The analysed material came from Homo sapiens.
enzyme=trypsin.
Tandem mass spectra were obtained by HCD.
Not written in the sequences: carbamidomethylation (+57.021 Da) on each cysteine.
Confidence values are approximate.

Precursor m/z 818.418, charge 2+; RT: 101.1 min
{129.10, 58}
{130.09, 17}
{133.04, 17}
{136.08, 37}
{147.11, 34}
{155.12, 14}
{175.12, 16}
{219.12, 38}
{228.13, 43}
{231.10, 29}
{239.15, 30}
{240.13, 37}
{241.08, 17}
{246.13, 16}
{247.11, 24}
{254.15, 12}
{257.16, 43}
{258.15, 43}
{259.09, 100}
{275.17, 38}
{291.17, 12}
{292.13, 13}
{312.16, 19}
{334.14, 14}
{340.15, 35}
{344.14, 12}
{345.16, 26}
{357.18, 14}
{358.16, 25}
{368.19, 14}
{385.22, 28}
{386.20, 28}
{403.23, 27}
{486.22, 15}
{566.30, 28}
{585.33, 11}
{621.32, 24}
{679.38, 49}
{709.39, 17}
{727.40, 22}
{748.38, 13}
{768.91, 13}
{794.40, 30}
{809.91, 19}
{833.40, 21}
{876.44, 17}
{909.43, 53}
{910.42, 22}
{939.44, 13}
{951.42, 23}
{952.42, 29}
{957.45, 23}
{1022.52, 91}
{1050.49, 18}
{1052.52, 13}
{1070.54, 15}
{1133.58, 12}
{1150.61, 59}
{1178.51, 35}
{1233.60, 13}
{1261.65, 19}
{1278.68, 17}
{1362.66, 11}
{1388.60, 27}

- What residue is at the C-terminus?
  Lysine [K].

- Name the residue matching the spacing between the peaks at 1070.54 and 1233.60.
  For a gap of 163.06, the match is tyrosine (Y), with residue mass 163.06.

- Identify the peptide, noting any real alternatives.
  - EEVQKLDDLYQQK (99%)

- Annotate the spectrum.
  129.10 y(1)-H2O
130.09 y(1)-NH3
136.08 Imm-Y
147.11 y(1)
228.13 internal VQ
231.10 a(2)
241.08 b(2)-H2O
257.16 y(2)-H2O
258.15 y(2)-NH3
259.09 b(2)
275.17 y(2)
292.13 internal YQ
340.15 b(3)-H2O
344.14 internal LDD
357.18 internal EVQ
358.16 b(3)
385.22 y(3)-H2O
386.20 y(3)-NH3
403.23 y(3)
486.22 b(4)
566.30 y(4)
679.38 y(5)
709.39 b(6)-H2O
727.40 b(6)
794.40 y(6)
809.91 prec-NH3++
909.43 y(7)
939.44 b(8)-H2O
957.45 b(8)
1022.52 y(8)
1052.52 b(9)-H2O
1070.54 b(9)
1133.58 y(9)-NH3
1150.61 y(9)
1233.60 b(10)
1261.65 y(10)-NH3
1278.68 y(10)

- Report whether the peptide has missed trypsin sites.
  1, on the C-terminal side of K5.

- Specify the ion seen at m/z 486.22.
  At m/z 486.22: b(4), corresponding to the first 4 residues (EEVQ), charge 1+.

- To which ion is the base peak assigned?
  m/z 259.09 is due to b(2), that is, the first 2 residues (EE), charge 1+.

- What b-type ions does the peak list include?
  b2, b3, b4, b6, b8, b9 and b10.